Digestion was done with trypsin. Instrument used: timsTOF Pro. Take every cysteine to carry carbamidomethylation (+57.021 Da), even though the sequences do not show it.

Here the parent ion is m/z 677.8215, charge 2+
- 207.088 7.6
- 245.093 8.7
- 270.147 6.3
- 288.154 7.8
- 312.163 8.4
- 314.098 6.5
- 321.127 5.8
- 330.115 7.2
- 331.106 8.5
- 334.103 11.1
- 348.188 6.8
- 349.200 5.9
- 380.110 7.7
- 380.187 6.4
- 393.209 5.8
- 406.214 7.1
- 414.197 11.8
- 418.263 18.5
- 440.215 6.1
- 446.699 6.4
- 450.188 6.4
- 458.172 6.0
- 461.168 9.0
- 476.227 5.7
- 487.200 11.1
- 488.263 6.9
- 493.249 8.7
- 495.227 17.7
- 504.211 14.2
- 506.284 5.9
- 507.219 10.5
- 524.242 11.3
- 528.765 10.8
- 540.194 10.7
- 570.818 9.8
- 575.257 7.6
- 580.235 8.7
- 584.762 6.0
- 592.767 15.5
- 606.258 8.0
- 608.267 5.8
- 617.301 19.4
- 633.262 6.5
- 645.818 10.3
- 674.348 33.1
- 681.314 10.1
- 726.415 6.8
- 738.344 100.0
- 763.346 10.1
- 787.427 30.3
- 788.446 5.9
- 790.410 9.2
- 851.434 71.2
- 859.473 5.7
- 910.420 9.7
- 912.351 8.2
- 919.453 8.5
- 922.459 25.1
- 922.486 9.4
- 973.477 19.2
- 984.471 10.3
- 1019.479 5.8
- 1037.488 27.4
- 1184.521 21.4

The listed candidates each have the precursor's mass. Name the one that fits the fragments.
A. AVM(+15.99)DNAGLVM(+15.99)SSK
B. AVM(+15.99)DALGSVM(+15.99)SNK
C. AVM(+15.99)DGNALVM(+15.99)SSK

B, which is AVM(+15.99)DALGSVM(+15.99)SNK. Matched b and y ions per candidate: 4 for A, 11 for B and 4 for C.

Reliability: firm, 99%
Marked peaks: y3 (348.188); b5-CH4SO (440.215); y4 (495.227); b5 (504.211); y11^2+ (592.767); b6 (617.301); p-CH4SO^2+ (645.818); y7-CH4SO (674.348); y6 (681.314); y7 (738.344); y8-CH4SO (787.427); y8 (851.434); y9 (922.459); y10-H2O (1019.479); y10 (1037.488); y11 (1184.521)